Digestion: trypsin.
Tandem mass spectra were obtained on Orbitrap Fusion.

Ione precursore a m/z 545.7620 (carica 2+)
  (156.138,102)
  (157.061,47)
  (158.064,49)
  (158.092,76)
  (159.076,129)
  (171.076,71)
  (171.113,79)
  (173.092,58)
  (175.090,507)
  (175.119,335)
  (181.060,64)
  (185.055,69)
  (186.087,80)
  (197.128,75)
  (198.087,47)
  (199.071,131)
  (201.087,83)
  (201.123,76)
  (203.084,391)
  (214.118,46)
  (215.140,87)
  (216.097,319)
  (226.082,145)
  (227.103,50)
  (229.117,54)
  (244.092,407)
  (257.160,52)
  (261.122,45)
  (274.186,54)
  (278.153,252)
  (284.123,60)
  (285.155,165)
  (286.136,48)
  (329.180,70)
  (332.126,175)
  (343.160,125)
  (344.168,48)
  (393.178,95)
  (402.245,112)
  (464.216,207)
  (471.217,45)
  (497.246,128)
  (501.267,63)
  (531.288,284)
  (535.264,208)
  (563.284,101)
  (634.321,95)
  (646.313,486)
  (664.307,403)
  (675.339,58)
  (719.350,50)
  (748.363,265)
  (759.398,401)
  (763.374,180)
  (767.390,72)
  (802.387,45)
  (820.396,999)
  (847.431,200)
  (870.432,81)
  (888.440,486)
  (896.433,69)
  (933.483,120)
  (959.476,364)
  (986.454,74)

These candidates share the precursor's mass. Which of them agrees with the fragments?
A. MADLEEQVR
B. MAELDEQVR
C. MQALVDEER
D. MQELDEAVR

Which one? B, MAELDEQVR. Matched fragment ions of the b and y series: 7 for A, 10 for B, 2 for C and 3 for D.

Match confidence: confident
Annotated peaks:
a2 175.09
y7 888.44
y5 646.31
y6 759.40
b2 203.08
y8 959.48
y1 175.12
y4 531.29
b3 332.13
y3 402.25
y7-H2O 870.43
y1-NH3 158.09
y2 274.19
y2-NH3 257.16
Another precursor seems to contribute: NEVNAVADMK (2+, m/z 545.76): b2 244.09, y2 278.15, b3 343.16, y3 393.18, y4 464.22, y5 563.28, y6 634.32, y7 748.36, y8 847.43